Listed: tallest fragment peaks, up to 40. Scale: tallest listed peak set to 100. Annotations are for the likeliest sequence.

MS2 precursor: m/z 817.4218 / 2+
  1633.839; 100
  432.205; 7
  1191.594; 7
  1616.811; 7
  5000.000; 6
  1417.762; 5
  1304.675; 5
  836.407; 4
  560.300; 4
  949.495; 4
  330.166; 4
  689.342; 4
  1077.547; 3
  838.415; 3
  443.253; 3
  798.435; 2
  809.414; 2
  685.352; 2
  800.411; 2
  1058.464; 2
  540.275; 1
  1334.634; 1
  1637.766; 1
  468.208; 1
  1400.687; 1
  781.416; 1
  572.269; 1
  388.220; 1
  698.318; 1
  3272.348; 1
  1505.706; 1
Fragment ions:
| m/z | ion |
|---|---|
| 432.205 | y3 +PC[+57.0215]R |
| 560.300 | y4 +K |
| 689.342 | y5 +E |
| 836.407 | y6 +F |
| 949.495 | y7 +L |
| 1077.547 | y8 +Q |
| 1191.594 | y9 +N |
| 1304.675 | y10 +I |
| 1417.762 | y11 +L |
| 330.166 | b3 +SEL |
| 443.253 | b4 +I |
| 685.352 | b6 +NQ |
| 798.435 | b7 +L |
| 781.416 | b7-NH3 |
| 1633.839 | parent |
Proposed sequence: SELINQLFEKPC[+57.0215]R
Confidence: 99%
Mods: carbamidomethylation on C12
Theoretical neutral mass: 1632.8294 Da
Explained intensity: 83%
Bond coverage: 9 of 12
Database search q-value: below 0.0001
Order taken from the database: S1-E2, P11-R13

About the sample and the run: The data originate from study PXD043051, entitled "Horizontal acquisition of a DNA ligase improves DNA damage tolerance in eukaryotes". The sample originates from Adineta vaga. Sample conditions: material: whole animal soluble protein extract. Proteolysis: trypsin. The instrument was timsTOF Pro.